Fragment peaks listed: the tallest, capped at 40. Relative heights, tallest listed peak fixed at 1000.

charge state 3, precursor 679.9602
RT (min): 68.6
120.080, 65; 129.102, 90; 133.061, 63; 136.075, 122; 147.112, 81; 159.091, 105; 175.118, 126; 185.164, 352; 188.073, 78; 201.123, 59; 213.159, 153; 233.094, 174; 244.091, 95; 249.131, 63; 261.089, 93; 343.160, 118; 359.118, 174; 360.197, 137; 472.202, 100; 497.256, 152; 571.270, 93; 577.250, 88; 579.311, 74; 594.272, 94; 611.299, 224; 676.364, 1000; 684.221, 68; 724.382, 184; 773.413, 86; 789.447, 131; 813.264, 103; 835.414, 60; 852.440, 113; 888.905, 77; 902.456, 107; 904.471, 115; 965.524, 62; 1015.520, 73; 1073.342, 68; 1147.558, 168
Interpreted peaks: 175.118: y1+, 233.094: a2+, 249.131: y4++, 261.089: b2+, 343.160: DLN internal, 360.197: y3+, 497.256: y4+, 594.272: y5-NH3+, 611.299: y5+, 724.382: y6+, 813.264: b7+, 835.414: y7-NH3+, 852.440: y7+, 965.524: y8+, 1073.342: b9+
Proposed peptide: MEGDLNEMEIQLNHANR, carrying an aluminium ion in place of three protons (+23.958 Da) at an undetermined site (90%)

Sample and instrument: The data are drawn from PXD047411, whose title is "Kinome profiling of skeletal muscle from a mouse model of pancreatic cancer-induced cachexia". Organism(s): Mus musculus. Recorded for this sample: strain: C57BL/6J; material: quadriceps muscle; extract: multiplexed kinase inhibitor bead enrichment. The proteins were cleaved with trypsin. Fragmentation was carried out by HCD, with Q Exactive HF as the instrument.